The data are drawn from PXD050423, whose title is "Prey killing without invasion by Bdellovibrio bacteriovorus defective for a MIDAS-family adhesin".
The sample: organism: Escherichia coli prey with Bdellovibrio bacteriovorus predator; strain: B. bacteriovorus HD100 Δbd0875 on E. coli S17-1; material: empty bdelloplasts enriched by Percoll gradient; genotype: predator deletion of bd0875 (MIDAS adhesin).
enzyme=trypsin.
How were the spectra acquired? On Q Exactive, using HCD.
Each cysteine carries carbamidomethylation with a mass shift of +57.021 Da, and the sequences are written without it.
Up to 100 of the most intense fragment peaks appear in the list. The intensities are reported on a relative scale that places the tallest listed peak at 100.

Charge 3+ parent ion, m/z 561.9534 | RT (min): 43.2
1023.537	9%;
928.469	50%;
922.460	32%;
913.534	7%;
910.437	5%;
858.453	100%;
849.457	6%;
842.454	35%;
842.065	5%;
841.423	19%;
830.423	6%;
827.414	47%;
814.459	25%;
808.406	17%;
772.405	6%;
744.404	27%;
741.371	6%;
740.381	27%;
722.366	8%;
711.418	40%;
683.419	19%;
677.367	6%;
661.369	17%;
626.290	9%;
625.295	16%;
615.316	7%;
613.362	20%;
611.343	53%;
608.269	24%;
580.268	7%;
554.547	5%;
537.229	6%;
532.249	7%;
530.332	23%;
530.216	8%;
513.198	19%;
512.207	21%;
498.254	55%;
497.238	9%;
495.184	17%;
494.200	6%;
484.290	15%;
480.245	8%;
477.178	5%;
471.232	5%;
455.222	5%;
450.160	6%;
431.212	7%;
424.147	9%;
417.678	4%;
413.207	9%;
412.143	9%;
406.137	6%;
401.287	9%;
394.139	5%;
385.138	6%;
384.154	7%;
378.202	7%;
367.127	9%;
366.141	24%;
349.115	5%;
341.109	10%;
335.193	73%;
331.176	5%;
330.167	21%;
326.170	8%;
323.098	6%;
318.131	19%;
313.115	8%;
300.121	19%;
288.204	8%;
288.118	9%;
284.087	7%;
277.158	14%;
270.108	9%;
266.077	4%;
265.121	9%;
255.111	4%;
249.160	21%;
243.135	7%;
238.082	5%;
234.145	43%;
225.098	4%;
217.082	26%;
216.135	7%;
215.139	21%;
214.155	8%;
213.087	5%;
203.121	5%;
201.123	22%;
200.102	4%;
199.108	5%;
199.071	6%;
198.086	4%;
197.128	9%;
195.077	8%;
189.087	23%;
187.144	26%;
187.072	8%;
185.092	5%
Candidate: AGNGETILTSELYTSK
ID confidence: confident, 99%
Mods: none
Molecular formula: C72H118N18O28
Monoisotopic mass: 1682.8363 Da
Precursor mass error: +1.2 ppm
Share of listed intensity explained: 37%
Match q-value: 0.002
Order taken from the database: A1-T6, S15-K16
Interpreted peaks: 234.145 -> y2, 335.193 -> y3, 498.254 -> y4, 611.343 -> y5, 740.381 -> y6, 827.414 -> y7, 928.469 -> y8, 530.216 -> b6, 216.135 -> y2-H2O, 480.245 -> y4-H2O, 722.366 -> y6-H2O, 910.437 -> y8-H2O, 1023.537 -> y9-H2O, 225.098 -> b3-H2O, 412.143 -> b5-NH3, 512.207 -> b6-H2O, 513.198 -> b6-NH3, 625.295 -> b7-H2O, 626.290 -> b7-NH3, 270.108 -> internal-GET-H2O, 288.118 -> internal-GET, 300.121 -> internal-TSE-H2O, 318.131 -> internal-TSE, 330.167 -> internal-SEL, 378.202 -> internal-LYT, 431.212 -> internal-LTSE
Probable co-eluting peptide: TVNM[Oxidation]MELIR (2+, m/z 561.79): 201.123 -> b2, 288.204 -> y2, 401.287 -> y3, 530.332 -> y4, 661.369 -> y5, 808.406 -> y6